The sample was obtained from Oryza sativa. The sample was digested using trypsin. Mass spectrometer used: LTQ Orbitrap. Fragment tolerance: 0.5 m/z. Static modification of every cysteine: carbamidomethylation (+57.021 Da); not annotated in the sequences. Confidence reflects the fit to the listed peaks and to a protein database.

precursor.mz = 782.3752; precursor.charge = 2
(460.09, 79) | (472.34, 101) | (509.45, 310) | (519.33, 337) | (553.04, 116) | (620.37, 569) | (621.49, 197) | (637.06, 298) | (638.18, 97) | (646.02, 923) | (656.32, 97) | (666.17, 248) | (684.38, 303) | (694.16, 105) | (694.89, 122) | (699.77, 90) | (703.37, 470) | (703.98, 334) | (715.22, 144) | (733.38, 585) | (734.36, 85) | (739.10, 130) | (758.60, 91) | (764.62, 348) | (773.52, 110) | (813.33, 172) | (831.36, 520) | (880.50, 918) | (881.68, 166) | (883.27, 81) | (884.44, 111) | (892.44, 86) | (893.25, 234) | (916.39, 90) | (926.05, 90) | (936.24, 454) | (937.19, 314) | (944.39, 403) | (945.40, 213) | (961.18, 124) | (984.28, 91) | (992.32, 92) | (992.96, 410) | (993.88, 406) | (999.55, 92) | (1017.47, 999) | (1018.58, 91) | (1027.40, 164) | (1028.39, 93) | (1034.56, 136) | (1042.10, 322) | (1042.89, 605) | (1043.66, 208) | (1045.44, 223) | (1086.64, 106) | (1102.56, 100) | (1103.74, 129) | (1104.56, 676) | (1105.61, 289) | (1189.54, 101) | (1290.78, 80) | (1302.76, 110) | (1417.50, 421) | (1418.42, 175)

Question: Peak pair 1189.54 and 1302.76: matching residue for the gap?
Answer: Peak-to-peak difference 113.22; matches leucine or isoleucine (L/I), residue mass 113.08.

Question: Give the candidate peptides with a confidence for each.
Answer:
- SADWSHFLTGSLDK, probability 99%

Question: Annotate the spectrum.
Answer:
519.33,y5
620.37,y6 +T
733.38,y7 +L
880.50,y8 +F
1017.47,y9 +H
509.45,y9^2+
1104.56,y10 +S
553.04,y10^2+
1290.78,y11 +W
646.02,y11^2+
703.37,y12^2+ +D
739.10,y13^2+ +A
460.09,b4
684.38,b6 +SH
831.36,b7 +F
944.39,b8 +L
1045.44,b9 +T
1102.56,b10 +G
1189.54,b11 +S
1302.76,b12 +L
1417.50,b13 +D
999.55,y9-18
666.17,b6-18
813.33,b7-18
1027.40,b9-18
656.32,a6
916.39,a8
773.52,parent-18^2+
621.49,y6 M+1
734.36,y7 M+1
881.68,y8 M+1
945.40,b8 M+1
1018.58,y9 M+1
1028.39,b9-18 M+1
1105.61,y10 M+1
1418.42,b13 M+1

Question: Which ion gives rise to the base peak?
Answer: The signal at m/z 1017.47 corresponds to y9, namely the last 9 residues (HFLTGSLDK), charge 1+.

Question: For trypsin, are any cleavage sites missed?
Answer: None present.

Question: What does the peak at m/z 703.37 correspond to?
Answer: m/z 703.37 is labelled y12^2+, which refers to the last 12 residues (DWSHFLTGSLDK), charge 2+.

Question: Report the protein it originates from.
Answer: Eukaryotic translation initiation factor 3 subunit I (OsJ_26838, A3BRT1), residues 200 to 213 (shared; other genes: 2).